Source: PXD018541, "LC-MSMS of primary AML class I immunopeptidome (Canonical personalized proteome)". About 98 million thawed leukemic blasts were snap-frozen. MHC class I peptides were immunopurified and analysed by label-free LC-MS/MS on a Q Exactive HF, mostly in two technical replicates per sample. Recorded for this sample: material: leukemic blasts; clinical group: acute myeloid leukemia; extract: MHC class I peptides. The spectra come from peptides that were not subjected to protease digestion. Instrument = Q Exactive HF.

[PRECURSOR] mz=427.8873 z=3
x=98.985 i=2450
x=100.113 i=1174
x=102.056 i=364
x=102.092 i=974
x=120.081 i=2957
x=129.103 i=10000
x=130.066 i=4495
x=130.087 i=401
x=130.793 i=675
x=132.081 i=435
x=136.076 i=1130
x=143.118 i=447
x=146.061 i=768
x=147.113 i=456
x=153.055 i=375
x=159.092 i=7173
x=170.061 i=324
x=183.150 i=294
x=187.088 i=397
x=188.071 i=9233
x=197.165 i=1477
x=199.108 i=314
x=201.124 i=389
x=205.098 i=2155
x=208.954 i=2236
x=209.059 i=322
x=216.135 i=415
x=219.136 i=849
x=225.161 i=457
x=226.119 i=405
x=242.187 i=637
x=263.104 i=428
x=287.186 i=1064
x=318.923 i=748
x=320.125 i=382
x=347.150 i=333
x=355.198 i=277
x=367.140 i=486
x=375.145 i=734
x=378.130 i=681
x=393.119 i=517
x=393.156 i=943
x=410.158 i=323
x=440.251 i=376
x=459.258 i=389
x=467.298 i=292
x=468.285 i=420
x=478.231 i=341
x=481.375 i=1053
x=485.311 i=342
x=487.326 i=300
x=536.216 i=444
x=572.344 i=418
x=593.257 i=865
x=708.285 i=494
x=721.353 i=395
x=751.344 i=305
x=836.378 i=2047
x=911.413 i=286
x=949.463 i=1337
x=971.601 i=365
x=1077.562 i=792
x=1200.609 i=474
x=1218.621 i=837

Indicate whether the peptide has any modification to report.
None to report.

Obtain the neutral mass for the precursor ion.
Neutral mass: 1280.640 Da; formula: (m/z − 1.00728) × 3.

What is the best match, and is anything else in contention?
KIKDSKFDDW
Match probability: 99%

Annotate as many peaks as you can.
imm(F) (120.081), imm(W) (159.092), y_1-H2O+ (187.088), y_1+ (205.098), b_2-NH3+ (225.161), b_2+ (242.187), y_2+ (320.125), y_5-NH3++ (347.150), int FDD (378.130), int KDSK (459.258), b_4-H2O+ (467.298), b_4-NH3+ (468.285), int DSKF (478.231), b_4+ (485.311), b_5+ (572.344), b_9+ (1077.562)

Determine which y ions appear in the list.
y1 and y2.

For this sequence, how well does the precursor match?
Calculated m/z 427.8873 implies an error of 0.0 ppm.

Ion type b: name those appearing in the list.
b2, b4, b5 and b9.